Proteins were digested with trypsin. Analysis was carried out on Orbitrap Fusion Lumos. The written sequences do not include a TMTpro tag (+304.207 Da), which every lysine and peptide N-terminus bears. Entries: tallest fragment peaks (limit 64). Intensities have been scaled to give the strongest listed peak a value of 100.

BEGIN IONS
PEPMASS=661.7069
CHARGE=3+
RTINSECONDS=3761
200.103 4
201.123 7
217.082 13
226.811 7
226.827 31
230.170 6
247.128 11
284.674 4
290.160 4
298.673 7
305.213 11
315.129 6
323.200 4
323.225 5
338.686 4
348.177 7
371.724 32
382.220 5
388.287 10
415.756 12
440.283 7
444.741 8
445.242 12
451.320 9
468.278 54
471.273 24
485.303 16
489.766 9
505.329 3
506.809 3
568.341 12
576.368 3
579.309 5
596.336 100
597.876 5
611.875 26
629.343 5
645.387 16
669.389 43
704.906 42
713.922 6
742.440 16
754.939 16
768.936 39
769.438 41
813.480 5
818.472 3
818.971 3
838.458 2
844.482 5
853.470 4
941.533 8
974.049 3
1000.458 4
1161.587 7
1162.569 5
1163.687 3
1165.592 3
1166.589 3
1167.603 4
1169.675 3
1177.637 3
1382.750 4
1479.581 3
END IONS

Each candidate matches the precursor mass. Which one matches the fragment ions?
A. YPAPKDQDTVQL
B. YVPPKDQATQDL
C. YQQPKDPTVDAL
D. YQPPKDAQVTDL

Option: D; peptide: YQPPKDAQVTDL.

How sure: 99%
Matched peaks:
596.336 → b2+
468.278 → b1+
669.389 → b6++
704.906 → b7++
769.438 → b8++ isotope
768.936 → b8++
611.875 → b5++
742.440 → internal-PPKD
645.387 → internal-PKD
217.082 → internal-TD
568.341 → a2+
247.128 → y2+
305.213 → intact tag
941.533 → internal-PPKDAQ
348.177 → y3+
201.123 → internal-VT
440.283 → a1+
315.129 → internal-DAQ
579.309 → b2-NH3+
844.482 → internal-PKDAQ
813.480 → internal-PPKDA
200.103 → internal-AQ
818.971 → b9++ isotope
818.472 → b9++